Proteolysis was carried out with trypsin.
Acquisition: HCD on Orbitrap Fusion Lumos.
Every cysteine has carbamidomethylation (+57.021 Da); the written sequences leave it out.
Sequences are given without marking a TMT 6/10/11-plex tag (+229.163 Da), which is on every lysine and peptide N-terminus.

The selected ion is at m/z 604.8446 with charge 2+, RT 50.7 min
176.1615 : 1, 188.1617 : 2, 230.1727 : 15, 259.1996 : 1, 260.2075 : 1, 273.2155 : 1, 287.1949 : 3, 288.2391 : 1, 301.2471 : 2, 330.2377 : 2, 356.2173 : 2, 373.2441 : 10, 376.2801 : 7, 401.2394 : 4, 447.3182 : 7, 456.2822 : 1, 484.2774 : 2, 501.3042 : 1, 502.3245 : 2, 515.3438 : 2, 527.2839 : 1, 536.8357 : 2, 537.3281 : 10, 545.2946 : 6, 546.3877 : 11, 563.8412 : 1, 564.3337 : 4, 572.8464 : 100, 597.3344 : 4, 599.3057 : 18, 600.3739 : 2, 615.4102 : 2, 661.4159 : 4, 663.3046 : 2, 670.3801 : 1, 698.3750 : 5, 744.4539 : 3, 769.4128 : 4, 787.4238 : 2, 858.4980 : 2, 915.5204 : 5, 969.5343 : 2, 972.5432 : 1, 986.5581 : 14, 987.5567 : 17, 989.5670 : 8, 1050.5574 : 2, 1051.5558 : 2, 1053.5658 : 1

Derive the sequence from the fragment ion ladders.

Precursor m/z 604.8446, charge 2+, neutral mass 1207.675 Da.

The y-ion series, read from the C-terminus, with a start of 19.018 (water plus a proton):
y1 376.2801: +357.2623 = K(+229.16)
y2 447.3182: +71.0381 = A
y3 546.3877: +99.0695 = V
y4 661.4159: +115.0282 = D
From the last y ion up to MH+: 547.27 = a stretch that the mass alone does not identify

The b-ion series, read from the N-terminus, with a start of 1.007 (one proton):
b1 287.1949: +286.1876 = G with the terminal +229.16
b2 401.2394: +114.0445 = N
b4 663.3046: +262.0652 = perhaps D + M(+15.99), or M + M (order unknown)
Going from the last b ion to the whole peptide (MH+ minus water): 527.37 = a stretch that the mass alone does not identify

b 401.2394 plus y 661.4159 differs from the neutral mass plus two protons by 147.03 = M(+15.99)

Calculated mass 1207.664 Da; matched peptide GNM[Oxidation]DVAK.

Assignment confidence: 0.99
Fragment matches: intact tag at 230.1727 | a1 at 259.1996 | b1 at 287.1949 | a2 at 373.2441 | y1 at 376.2801 | b2 at 401.2394 | y2 at 447.3182 | b3-CH4SO at 484.2774 | y3 at 546.3877 | p-CH4SO 2+ at 572.8464 | b4-CH4SO at 599.3057 | y4 at 661.4159 | b4 at 663.3046 | b5-CH4SO at 698.3750 | y5-CH4SO at 744.4539 | b6-CH4SO at 769.4128 | y6-CH4SO at 858.4980